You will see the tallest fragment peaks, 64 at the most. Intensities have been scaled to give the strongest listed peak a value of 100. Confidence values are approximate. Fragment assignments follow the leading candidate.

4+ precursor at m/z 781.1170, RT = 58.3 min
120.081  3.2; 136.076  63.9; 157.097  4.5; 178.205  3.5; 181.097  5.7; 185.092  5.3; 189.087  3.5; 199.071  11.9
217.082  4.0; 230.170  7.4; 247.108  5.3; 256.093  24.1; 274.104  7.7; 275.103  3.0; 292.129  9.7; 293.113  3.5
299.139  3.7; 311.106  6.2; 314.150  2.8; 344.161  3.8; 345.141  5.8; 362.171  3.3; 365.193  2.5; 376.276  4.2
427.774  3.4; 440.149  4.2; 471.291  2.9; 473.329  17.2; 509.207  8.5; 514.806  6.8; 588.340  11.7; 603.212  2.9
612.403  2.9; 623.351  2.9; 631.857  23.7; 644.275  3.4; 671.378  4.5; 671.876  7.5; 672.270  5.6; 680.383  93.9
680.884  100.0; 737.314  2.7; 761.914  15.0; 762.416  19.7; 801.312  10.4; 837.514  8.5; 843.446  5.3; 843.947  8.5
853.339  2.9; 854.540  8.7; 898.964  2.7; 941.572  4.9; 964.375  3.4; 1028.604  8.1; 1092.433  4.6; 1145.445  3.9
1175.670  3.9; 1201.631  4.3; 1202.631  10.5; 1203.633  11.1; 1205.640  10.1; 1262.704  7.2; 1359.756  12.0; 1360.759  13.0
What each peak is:
376.276	y1+ +K[TMT6plex]
473.329	y2+ +P
854.540	y5+ +PQR
427.774	y5++
941.572	y6+ +S
471.291	y6++
1028.604	y7+ +S
514.806	y7++
1175.670	y8+ +F
588.340	y8++
1262.704	y9+ +S
631.857	y9++
1359.756	y10+ +P
680.383	y10++
761.914	y11++ +Y
843.446	y12++ +Y
217.082	b2+ +DT
274.104	b3+ +G
345.141	b4+ +A
853.339	b8+
1145.445	b10+ +YE
612.403	y3-NH3+
837.514	y5-NH3+
671.378	y10-H2O++
898.964	y13-NH3++
199.071	b2-H2O+
256.093	b3-H2O+
189.087	a2+
157.097	internal PS-CO
185.092	internal PS
275.103	internal YE-H2O
292.129	internal YQ
293.113	internal YE
311.106	internal YM[Oxidation]
344.161	internal PTY-H2O
362.171	internal PTY
440.149	internal M[Oxidation]YE
509.207	internal PTYM[Oxidation]
603.212	internal YM[Oxidation]YE
672.270	internal PTYM[Oxidation]Y
801.312	internal PTYM[Oxidation]YE
120.081	imm. F
136.076	imm. Y
230.170	whole tag
680.884	y10++ iso1
762.416	y11++ iso1
843.947	y12++ iso1
1360.759	y10+ iso1
Ranking:
1) DTGAPTYM[Oxidation]YEYQYYPSFSSPQRPK[TMT6plex] - fairly high, 95%
Modifications: oxidation on M8 and a TMT 6/10/11-plex tag on K24 | Elemental formula: C140[13C]4H202N31[15N]O44S | Calculated mass: 3120.4378 Da | Share of listed intensity explained: 88% | Backbone bonds with an ion: 15 of 23 | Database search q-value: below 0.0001 | Protein match: Carboxylesterase 1F (Ces1f, Q91WU0) | Protein positions: 437-460 | Protein's organism: Mus musculus | Observed mass: 3120.439 Da | Order not fixed by the main ion series: D1-T2, P5-M8, Y9-E10, Y11-Q12, P20-R22

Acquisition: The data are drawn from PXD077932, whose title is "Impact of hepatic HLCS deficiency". The specimen is from Mus musculus. Conditions of this sample: run type: fraction series; material: liver; genotype: Hlcs floxed; time: 24 h fasted; tmt mix: eGFP-injected control and iCre-injected Hlcs liver knockout; fraction: 15. The peptides result from digestion with trypsin. The fragmentation method was HCD, and the measurements were made on Orbitrap Fusion Lumos.